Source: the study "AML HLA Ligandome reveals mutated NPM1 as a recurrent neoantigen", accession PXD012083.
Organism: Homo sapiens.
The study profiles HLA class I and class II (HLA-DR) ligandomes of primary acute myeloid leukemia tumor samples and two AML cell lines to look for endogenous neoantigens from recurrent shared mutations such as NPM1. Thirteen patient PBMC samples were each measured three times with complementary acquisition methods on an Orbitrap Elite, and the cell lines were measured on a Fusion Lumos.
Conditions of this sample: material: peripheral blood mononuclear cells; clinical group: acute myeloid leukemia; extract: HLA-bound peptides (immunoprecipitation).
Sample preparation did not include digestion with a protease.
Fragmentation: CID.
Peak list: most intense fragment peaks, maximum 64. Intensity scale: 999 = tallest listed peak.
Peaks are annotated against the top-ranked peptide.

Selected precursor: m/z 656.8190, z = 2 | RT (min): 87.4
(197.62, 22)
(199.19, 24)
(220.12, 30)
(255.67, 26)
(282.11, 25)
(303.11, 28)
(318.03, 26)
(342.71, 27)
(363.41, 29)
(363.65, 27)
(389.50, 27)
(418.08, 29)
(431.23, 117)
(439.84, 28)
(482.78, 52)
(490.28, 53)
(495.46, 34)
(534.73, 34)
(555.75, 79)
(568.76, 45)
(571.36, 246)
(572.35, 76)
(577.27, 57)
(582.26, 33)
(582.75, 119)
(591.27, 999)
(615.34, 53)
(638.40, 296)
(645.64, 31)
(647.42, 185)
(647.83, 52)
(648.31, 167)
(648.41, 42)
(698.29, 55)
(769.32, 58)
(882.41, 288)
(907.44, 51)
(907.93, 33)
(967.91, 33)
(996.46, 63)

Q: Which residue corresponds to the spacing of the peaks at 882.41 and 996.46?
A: Subtraction gives 114.05, which matches the residue mass of asparagine (N) (114.04).

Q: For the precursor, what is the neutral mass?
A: M = (m/z − 1.00728) × 2 = 1311.623 Da.

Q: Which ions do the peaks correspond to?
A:
- 431.23: y4
- 555.75: b10++
- 582.26: b11-H2O++
- 582.75: b11-NH3++
- 591.27: b11++
- 615.34: y6
- 648.31: precursor-NH3++
- 698.29: b6
- 769.32: b7
- 882.41: b8
- 996.46: b9

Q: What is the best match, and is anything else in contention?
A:
1. SHVMDQAINNAI | 99%

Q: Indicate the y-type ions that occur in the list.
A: y4 and y6.